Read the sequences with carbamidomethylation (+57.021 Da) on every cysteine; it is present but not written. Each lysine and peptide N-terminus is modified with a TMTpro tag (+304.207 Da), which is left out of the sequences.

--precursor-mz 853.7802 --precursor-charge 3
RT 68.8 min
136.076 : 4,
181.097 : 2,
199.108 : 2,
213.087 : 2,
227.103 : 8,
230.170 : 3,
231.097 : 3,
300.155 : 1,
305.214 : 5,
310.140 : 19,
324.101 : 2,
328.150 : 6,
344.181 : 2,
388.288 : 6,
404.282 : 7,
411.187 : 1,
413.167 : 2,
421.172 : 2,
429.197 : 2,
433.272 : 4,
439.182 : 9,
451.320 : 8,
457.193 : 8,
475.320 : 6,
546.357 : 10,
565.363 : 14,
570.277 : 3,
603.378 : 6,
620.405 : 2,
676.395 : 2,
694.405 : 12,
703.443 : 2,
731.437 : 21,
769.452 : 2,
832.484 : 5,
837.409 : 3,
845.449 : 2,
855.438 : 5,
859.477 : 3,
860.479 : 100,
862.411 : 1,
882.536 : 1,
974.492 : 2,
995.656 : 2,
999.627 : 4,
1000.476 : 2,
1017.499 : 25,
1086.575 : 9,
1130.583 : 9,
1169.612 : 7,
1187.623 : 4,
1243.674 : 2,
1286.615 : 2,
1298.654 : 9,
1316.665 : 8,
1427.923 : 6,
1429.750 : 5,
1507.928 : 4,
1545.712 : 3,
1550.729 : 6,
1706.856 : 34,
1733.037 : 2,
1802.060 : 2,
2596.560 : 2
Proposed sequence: VAAGQEPETELLYCENK
Confidence in the match: 0.99
PTMs: only the fixed ones
Elemental formula: C99[13C]14H181N23[15N]4O37S
Calculated mass: 2558.3183 Da
Share of listed intensity explained: 74%
Backbone bonds with an ion: 14 of 16
From protein: Adenosine 5'-monophosphoramidase HINT3 (Hint3, Q8K3P7)
Location: 46-62
Organism: Rattus norvegicus
Stretches of unproven order: P7-E8, Y13-C14
Interpreted peaks: imm Y = 136.08; int. EP-CO = 199.11; int. ET-H2O = 213.09; int. EP = 227.10; int. ET = 231.10; intact tag = 305.21; int. PET-H2O = 310.14; int. YC = 324.10; int. PET = 328.15; int. TEL = 344.18; b1 = 404.28; y1 = 451.32; int. EPET = 457.19; b2 = 475.32; b3 = 546.36; y2 = 565.36; int. PETEL = 570.28; b4 = 603.38; y3-H2O = 676.40; y3 = 694.41; a5 = 703.44; b5 = 731.44; a6 = 832.48; y4-NH3 = 837.41; b6 = 860.48; y5-NH3 = 1000.48; y5 = 1017.50; b8 = 1086.58; y6 = 1130.58; b9-H2O = 1169.61; b9 = 1187.62; y7 = 1243.67; b10-H2O = 1298.65; b10 = 1316.67; b11 = 1429.75

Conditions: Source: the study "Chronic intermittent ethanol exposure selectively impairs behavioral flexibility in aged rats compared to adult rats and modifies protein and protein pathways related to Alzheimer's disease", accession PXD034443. Source species: Rattus norvegicus. The digestion used trypsin. Instrument used: Q Exactive HF.